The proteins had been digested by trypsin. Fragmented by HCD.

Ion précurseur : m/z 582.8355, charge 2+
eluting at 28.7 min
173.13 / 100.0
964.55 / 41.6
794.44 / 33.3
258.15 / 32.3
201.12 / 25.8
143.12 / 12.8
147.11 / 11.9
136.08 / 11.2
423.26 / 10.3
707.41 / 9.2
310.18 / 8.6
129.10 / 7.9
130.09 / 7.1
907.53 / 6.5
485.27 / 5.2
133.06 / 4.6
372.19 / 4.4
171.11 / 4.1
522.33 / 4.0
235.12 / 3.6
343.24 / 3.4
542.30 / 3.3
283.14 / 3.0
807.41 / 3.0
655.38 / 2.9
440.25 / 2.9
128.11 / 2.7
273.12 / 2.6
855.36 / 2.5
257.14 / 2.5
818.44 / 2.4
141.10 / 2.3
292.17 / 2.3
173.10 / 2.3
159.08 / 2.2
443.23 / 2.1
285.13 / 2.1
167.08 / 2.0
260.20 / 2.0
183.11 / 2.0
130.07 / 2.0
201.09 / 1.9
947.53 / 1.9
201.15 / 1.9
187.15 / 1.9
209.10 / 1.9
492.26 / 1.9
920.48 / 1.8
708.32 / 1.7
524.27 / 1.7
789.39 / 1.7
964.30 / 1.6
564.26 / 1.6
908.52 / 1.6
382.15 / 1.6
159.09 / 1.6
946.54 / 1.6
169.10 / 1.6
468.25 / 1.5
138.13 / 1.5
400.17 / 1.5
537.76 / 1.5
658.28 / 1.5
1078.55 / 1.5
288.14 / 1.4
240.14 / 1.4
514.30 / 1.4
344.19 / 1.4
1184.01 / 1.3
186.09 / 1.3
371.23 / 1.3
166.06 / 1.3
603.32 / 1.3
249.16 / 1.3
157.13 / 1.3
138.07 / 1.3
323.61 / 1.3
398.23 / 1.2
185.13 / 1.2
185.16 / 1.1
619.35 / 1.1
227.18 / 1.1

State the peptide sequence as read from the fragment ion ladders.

The 2+ precursor at m/z 582.8355 corresponds to a neutral mass of 1163.656 Da.

y series, read from the C-terminus, beginning at water plus a proton (19.018):
y1 147.11: +128.09 = K
y2 310.18: +163.07 = Y
y3 423.26: +113.08 = L/I
y4 522.33: +99.07 = V
y6 707.41: +185.08 = a gap (could be A + N, or G + Q, in either order)
y7 794.44: +87.03 = S
y8 907.53: +113.09 = L/I
y9 964.55: +57.02 = G
Taking the last y ion from MH+ leaves 200.11 = a gap (could be L/I + S, or T + V, in either order)

b fragments, read from the N-terminus, starting with one proton (1.007):
b2 201.12: +200.11 = a gap (could be L/I + S, or T + V, in either order)
b3 258.15: +57.03 = G
b4 371.23: +113.08 = L/I

Sequence with mass gaps: [200.11]GLS[185.08]VLYK. I and L are not distinguished.

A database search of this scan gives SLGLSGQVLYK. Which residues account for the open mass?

200.11: SL, 200.116 by calculation
185.08: GQ, 185.080 by calculation
The whole peptide comes to 1163.655 Da, against 1163.656 measured.

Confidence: 99%
Identified fragments:
129.10 → y1-H2O
130.09 → y1-NH3
136.08 → imm Y
143.12 → internal-LG-CO
147.11 → y1
171.11 → internal-LG
173.13 → a2
183.11 → b2-H2O
186.09 → internal-GQ
201.12 → b2
240.14 → b3-H2O
258.15 → b3
273.12 → internal-SGQ
292.17 → y2-H2O
310.18 → y2
343.24 → a4
371.23 → b4
372.19 → internal-SGQV
423.26 → y3
440.25 → b5-H2O
522.33 → y4
707.41 → y6
794.44 → y7
907.53 → y8
946.54 → y9-H2O
964.55 → y9